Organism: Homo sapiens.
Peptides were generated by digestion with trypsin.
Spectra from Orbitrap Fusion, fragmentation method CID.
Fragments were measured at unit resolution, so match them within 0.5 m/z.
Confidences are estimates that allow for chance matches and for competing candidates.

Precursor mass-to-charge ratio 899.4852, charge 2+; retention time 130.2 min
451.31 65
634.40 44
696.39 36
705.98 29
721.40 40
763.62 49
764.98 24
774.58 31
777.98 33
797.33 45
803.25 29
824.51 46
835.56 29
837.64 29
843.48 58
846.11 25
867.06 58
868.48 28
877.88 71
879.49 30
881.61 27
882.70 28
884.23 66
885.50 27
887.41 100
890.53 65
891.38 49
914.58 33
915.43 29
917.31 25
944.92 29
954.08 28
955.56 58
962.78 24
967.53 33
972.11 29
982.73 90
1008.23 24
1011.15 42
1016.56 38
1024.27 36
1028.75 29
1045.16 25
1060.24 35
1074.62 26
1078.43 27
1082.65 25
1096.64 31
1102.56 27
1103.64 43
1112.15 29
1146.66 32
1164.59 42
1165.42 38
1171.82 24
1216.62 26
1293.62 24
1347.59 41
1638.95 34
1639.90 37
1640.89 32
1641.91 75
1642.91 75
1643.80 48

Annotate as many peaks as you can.
451.31 → y(1)
696.39 → y(3)
843.48 → y(4)
914.58 → y(5)
1164.59 → y(7)
1293.62 → y(8)
634.40 → b(3)
721.40 → b(4)
955.56 → b(6)
1102.56 → b(7)
1216.62 → b(8)
1347.59 → b(9)
890.53 → precursor-H2O++
1165.42 → y(7) isotope

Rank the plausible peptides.
[TMTpro]-SLESYAFNMK[TMTpro]
Confidence in the match: near certain, 99%
Not ruled out: none

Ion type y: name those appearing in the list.
y1, y3, y4, y5, y7 and y8.

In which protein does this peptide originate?
Heat shock cognate 71 kDa protein (HSPA8, P11142), residues 541 to 550.

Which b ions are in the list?
b3, b4, b6, b7, b8 and b9.

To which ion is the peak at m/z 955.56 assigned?
The ion b(6) gives the peak at m/z 955.56; it corresponds to the first 6 residues (SLESYA), charge 1+.